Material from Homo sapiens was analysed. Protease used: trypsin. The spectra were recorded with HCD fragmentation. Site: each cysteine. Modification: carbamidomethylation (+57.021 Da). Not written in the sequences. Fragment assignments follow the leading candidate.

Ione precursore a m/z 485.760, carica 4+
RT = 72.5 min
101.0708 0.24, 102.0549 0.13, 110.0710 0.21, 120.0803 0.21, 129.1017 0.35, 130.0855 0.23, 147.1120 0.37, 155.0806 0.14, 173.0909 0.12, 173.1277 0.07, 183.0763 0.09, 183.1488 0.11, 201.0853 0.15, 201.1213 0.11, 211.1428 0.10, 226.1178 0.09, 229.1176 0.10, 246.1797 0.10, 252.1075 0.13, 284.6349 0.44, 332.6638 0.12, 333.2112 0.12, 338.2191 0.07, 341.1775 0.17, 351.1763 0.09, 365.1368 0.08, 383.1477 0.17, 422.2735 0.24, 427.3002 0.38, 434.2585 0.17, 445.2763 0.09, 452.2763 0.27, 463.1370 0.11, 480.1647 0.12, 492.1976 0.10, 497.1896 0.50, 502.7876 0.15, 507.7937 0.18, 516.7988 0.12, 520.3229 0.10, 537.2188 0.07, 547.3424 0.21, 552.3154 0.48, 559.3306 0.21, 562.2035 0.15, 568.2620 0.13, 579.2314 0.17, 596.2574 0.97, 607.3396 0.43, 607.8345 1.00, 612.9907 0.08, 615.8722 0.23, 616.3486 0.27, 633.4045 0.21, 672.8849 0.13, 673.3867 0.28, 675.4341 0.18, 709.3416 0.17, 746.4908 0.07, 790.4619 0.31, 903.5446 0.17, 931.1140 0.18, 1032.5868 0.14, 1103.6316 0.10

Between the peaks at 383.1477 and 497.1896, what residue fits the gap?
They sit 114.0419 apart, and that matches asparagine (N) (residue mass 114.0429).

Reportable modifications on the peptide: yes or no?
No, there is none to report.

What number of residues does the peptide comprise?
Length: 17 residues.

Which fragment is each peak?
147.1120 y1
246.1797 y2
333.2112 y3
434.2585 y4
547.3424 y5
675.4341 y6
338.2191 y6^2
790.4619 y7
903.5446 y8
452.2763 y8^2
1032.5868 y9
516.7988 y9^2
1103.6316 y10
552.3154 y10^2
616.3486 y11^2
672.8849 y12^2
383.1477 b3
497.1896 b4
596.2574 b5
709.3416 b6
129.1017 y1-H2O
130.0855 y1-NH3
507.7937 y9-H2O^2
607.3396 y11-H2O^2
607.8345 y11-NH3^2
365.1368 b3-H2O
480.1647 b4-NH3
579.2314 b5-NH3
568.2620 a5
173.0909 internal AE-CO
183.0763 internal AE-H2O
201.0853 internal AE
201.1213 internal LD-CO
229.1176 internal LD
252.1075 internal HN
351.1763 internal HNV
101.0708 imm Q
102.0549 imm E
110.0710 imm H

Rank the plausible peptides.
NMHNVLQAELDKLTSVK, 0.99